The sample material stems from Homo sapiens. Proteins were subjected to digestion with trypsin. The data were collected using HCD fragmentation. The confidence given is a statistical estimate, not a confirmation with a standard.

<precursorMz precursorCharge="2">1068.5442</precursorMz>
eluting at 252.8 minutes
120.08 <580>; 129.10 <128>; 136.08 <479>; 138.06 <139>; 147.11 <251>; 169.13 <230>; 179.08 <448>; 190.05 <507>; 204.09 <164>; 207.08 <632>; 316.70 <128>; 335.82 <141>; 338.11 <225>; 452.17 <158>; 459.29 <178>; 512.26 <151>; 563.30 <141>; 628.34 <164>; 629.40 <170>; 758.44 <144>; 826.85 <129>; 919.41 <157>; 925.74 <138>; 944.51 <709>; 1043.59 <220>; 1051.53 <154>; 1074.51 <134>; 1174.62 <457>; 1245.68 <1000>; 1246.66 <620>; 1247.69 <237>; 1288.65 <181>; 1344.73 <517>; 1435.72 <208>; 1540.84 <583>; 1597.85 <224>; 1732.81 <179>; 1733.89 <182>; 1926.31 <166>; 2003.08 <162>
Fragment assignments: y1-H2O (129.10), Y immonium (136.08), y1 (147.11), a1 (179.08), b1 (207.08), b2 (338.11), y4 (459.29), y6 (629.40), y7 (758.44), y8 (944.51), y9 (1043.59), y10 (1174.62), y11 (1245.68), y12 (1344.73), y14 (1540.84), y15 (1597.85)
Plausible peptides:
1. (+43.01)-YMNSGPVVAMVWEGLNVVK (confidence 99%)
Modified residues: carbamylation on the N-terminus
Formula: C96H150N24O27S2
Monoisotopic mass: 2135.0544 Da
Matched intensity: 55%
Observed mass: 2135.074 Da
Residues the ladder does not order: N3-S4, P6-V7, G14-L15, N16-V18